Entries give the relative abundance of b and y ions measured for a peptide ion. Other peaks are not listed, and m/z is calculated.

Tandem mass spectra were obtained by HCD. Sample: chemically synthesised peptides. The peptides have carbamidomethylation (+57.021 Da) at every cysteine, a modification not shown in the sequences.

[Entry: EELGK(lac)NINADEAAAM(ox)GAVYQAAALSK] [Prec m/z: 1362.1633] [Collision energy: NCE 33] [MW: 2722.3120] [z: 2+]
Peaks
- 147.113(448) (y1)
- 234.145(1000) (y2)
- 259.092(495) (b2)
- 347.229(297) (y3)
- 418.266(584) (y4)
- 489.303(490) (y5)
- 560.340(646) (y6)
- 688.399(256) (y7)
- 851.462(697) (y8)
- 950.531(278) (y9)
- 1078.589(289) (y11)
//

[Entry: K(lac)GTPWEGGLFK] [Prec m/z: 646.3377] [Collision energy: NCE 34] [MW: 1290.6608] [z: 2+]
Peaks
- 147.113(104) (y1)
- 258.145(479) (b2)
- 294.181(141) (y2)
- 359.193(725) (b3)
- 386.187(6) (b6++)
- 407.265(31) (y3)
- 418.719(7) (y7++)
- 464.287(55) (y4)
- 467.245(217) (y8++)
- 517.769(31) (y9++)
- 521.308(261) (y5)
- 642.325(7) (b5)
- 650.351(257) (y6)
- 836.430(221) (y7)
- 933.483(1000) (y8)
- 1034.531(131) (y9)
- 1091.552(171) (y10)
//

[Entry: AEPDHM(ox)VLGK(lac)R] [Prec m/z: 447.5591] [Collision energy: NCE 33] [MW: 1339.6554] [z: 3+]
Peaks
- 175.119(336) (y1)
- 201.087(526) (b2)
- 273.174(38) (y4++)
- 375.235(66) (y2)
- 432.257(1000) (y3)
- 464.755(537) (y7++)
- 522.269(131) (y8++)
- 545.341(885) (y4)
- 570.795(337) (y9++)
- 644.409(736) (y5)
- 791.444(321) (y6)
- 928.503(46) (y7)
- 1043.530(46) (y8)
//

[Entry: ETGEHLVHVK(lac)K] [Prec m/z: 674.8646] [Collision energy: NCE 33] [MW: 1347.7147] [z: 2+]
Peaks
- 147.113(1000) (y1)
- 231.098(127) (b2)
- 347.229(766) (y2)
- 446.297(337) (y3)
- 466.787(219) (y7++)
- 554.221(139) (b5)
- 559.819(102) (y9++)
- 583.356(356) (y4)
- 601.812(193) (b10++)
- 610.343(130) (y10++)
- 667.305(238) (b6)
- 682.425(325) (y5)
- 766.373(296) (b7)
- 795.509(288) (y6)
- 903.432(231) (b8)
- 932.568(180) (y7)
- 1002.500(208) (b9)
//

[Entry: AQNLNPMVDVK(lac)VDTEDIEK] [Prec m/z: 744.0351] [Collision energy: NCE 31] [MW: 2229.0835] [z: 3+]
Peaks
- 147.113(621) (y1)
- 200.103(559) (b2)
- 276.155(222) (y2)
- 314.146(403) (b3)
- 389.239(81) (y3)
- 425.195(59) (y7++)
- 427.230(224) (b4)
- 504.266(257) (y4)
- 541.273(577) (b5)
- 574.788(106) (y9++)
- 624.322(17) (y10++)
- 633.309(217) (y5)
- 734.357(397) (y6)
- 769.366(146) (b7)
- 845.416(151) (y14++)
- 849.384(872) (y7)
- 863.919(36) (b15++)
- 868.435(253) (b8)
- 902.438(19) (y15++)
- 948.452(1000) (y8)
- 983.461(185) (b9)
- 1042.496(8) (b18++)
- 1082.530(177) (b10)
- 1148.568(542) (y9)
- 1247.637(114) (y10)
- 1282.646(38) (b11)
- 1362.663(87) (y11)
- 1461.732(181) (y12)
- 1592.772(64) (y13)
//

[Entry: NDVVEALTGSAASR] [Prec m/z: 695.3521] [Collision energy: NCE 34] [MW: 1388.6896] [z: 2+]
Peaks
- 175.119(1000) (y1)
- 230.077(247) (b2)
- 329.146(235) (b3)
- 404.225(120) (y4)
- 491.257(88) (y5)
- 548.279(69) (y6)
- 649.326(76) (y7)
- 762.410(63) (y8)
- 833.448(50) (y9)
- 962.490(135) (y10)
- 1215.585(65) (b13)
//

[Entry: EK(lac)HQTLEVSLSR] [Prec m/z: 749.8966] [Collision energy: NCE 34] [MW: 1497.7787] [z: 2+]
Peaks
- 175.119(785) (y1)
- 462.267(109) (y4)
- 467.225(404) (b3)
- 561.336(294) (y5)
- 585.317(492) (y10++)
- 685.375(583) (y11++)
- 690.378(270) (y6)
- 803.462(355) (y7)
- 904.510(1000) (y8)
- 1032.568(801) (y9)
- 1169.627(489) (y10)
//

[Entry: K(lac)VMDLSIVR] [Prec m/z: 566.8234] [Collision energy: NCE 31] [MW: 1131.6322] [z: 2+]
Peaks
- 175.119(184) (y1)
- 274.187(67) (y2)
- 300.192(240) (b2)
- 330.175(13) (b5++)
- 387.271(26) (y3)
- 431.232(77) (b3)
- 474.303(134) (y4)
- 546.259(29) (b4)
- 587.388(262) (y5)
- 659.343(11) (b5)
- 702.414(244) (y6)
- 746.375(11) (b6)
- 833.455(1000) (y7)
- 932.523(189) (y8)
- 958.528(4) (b8)
//